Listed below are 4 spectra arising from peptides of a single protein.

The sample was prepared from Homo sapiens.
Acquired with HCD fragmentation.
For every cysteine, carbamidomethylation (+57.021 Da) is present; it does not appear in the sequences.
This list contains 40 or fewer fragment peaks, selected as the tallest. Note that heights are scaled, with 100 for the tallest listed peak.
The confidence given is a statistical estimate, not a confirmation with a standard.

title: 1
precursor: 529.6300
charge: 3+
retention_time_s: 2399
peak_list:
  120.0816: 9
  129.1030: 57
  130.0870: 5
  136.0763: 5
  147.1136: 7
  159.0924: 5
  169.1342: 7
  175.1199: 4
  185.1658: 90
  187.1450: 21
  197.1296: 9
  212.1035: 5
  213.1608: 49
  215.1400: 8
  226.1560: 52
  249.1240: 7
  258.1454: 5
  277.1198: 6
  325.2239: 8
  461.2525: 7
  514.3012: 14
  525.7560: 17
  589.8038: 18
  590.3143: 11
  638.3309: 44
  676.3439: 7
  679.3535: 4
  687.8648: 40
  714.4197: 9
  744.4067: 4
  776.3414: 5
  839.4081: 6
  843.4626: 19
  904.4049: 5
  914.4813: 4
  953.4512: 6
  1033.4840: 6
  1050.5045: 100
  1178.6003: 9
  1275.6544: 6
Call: VIVPKPNYSQWQK (confidence 99%)
Identified fragments: 1050.5045 -> y8; 185.1658 -> a2; 129.1030 -> y1-H2O; 226.1560 -> internal-PK; 213.1608 -> b2; 638.3309 -> y10++; 687.8648 -> y11++; 589.8038 -> y9++; 525.7560 -> y8++; 197.1296 -> internal-VP; 1178.6003 -> y9; 325.2239 -> internal-VPK; 676.3439 -> y5; 169.1342 -> internal-VP-CO; 461.2525 -> y3; 147.1136 -> y1; 1275.6544 -> y10; 953.4512 -> y7; 1033.4840 -> y8-NH3; 839.4081 -> y6; 136.0763 -> imm Y; 159.0924 -> imm W; 258.1454 -> y2-NH3; 130.0870 -> y1-NH3; 776.3414 -> internal-PNYSQW; 212.1035 -> internal-PN; 679.3535 -> y11-NH3++; 744.4067 -> y12++

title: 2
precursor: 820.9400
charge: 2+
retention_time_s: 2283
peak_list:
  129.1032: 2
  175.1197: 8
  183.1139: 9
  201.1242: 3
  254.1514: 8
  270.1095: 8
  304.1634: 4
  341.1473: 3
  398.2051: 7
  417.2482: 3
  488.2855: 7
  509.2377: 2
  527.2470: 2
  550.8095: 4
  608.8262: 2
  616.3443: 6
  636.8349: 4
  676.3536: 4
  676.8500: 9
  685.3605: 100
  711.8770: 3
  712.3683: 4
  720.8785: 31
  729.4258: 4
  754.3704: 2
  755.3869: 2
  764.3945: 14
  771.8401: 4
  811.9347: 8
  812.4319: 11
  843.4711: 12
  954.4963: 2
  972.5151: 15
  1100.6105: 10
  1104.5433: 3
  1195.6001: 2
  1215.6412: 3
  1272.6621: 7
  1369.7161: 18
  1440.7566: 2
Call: ISAPGDKENLQALER (confidence 99%)
Identified fragments: 685.3605 -> y12++; 720.8785 -> y13++; 1369.7161 -> y12; 972.5151 -> y8; 764.3945 -> y14++; 843.4711 -> y7; 812.4319 -> prec-NH3++; 1100.6105 -> y9; 183.1139 -> b2-H2O; 676.8500 -> y12-NH3++; 175.1197 -> y1; 270.1095 -> internal-PGD; 811.9347 -> prec-H2O++; 254.1514 -> b3-H2O; 398.2051 -> internal-PGDK; 1272.6621 -> y11; 488.2855 -> y4; 616.3443 -> y5; 729.4258 -> y6; 676.3536 -> y12-H2O++; 550.8095 -> y9++; 304.1634 -> y2; 712.3683 -> y13-NH3++; 636.8349 -> y11++; 417.2482 -> y3; 201.1242 -> b2; 341.1473 -> internal-APGD; 711.8770 -> y13-H2O++; 1215.6412 -> y10; 1440.7566 -> y13; 954.4963 -> y8-H2O; 755.3869 -> y14-H2O++; 527.2470 -> internal-PGDKE

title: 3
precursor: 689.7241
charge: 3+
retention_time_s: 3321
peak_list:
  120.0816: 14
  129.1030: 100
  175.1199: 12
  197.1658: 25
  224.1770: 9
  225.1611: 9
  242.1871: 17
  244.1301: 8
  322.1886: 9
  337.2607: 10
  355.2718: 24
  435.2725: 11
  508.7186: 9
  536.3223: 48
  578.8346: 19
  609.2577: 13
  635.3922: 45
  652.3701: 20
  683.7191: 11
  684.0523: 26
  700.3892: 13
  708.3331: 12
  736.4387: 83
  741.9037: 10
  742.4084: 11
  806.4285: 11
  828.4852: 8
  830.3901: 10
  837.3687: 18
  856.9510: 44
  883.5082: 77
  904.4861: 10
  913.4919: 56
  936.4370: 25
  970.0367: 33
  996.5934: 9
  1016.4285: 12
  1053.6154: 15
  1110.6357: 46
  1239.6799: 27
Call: KLITEDKEGGLFTVTLFR (confidence 99%)
Identified fragments: 736.4387 -> y6; 883.5082 -> y7; 913.4919 -> y16++; 536.3223 -> y4; 1110.6357 -> y10; 635.3922 -> y5; 856.9510 -> y15++; 970.0367 -> y17++; 1239.6799 -> y11; 684.0523 -> prec-NH3+++; 355.2718 -> b3; 242.1871 -> b2; 1053.6154 -> y9; 120.0816 -> imm F; 700.3892 -> b6; 175.1199 -> y1; 435.2725 -> y3; 683.7191 -> prec-H2O+++; 742.4084 -> y13++ iso1; 806.4285 -> y14++; 741.9037 -> y13++; 337.2607 -> b3-H2O; 904.4861 -> y16-H2O++; 322.1886 -> y2; 996.5934 -> y8; 224.1770 -> b2-H2O; 225.1611 -> b2-NH3; 244.1301 -> internal-DK; 828.4852 -> b7

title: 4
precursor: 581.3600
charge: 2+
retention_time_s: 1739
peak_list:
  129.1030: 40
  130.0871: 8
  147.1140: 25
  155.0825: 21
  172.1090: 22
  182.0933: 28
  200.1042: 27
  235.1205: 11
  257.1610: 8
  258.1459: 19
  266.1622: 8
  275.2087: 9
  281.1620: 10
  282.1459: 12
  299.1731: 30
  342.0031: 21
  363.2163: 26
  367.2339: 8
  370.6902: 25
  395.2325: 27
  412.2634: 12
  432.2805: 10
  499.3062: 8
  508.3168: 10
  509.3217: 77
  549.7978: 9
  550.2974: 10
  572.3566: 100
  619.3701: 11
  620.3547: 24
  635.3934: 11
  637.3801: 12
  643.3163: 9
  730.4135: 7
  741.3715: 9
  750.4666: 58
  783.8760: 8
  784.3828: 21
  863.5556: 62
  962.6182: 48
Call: QAVLLQPHKK (confidence 99%)
Identified fragments: 572.3566 -> prec-H2O++; 509.3217 -> y4; 863.5556 -> y7; 750.4666 -> y6; 962.6182 -> y8; 129.1030 -> y1-H2O; 299.1731 -> b3; 182.0933 -> b2-H2O; 200.1042 -> b2; 395.2325 -> b4-NH3; 363.2163 -> internal-PHK; 147.1140 -> y1; 620.3547 -> y5-NH3; 172.1090 -> a2; 637.3801 -> y5; 282.1459 -> b3-NH3; 412.2634 -> b4; 635.3934 -> b6-H2O; 235.1205 -> internal-PH; 432.2805 -> y7++; 508.3168 -> b5-NH3; 281.1620 -> b3-H2O; 275.2087 -> y2; 266.1622 -> internal-HK; 499.3062 -> b9-H2O++; 130.0871 -> y1-NH3

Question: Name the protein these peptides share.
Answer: V-type proton ATPase subunit C 2 (ATP6V1C2, Q8NEY4).

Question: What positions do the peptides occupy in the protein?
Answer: ISAPGDKENLQALER (7-21), VIVPKPNYSQWQK (186-198), KLITEDKEGGLFTVTLFR (213-230), QAVLLQPHKK (362-371).

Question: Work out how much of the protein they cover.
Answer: 56 of its 427 residues (13%).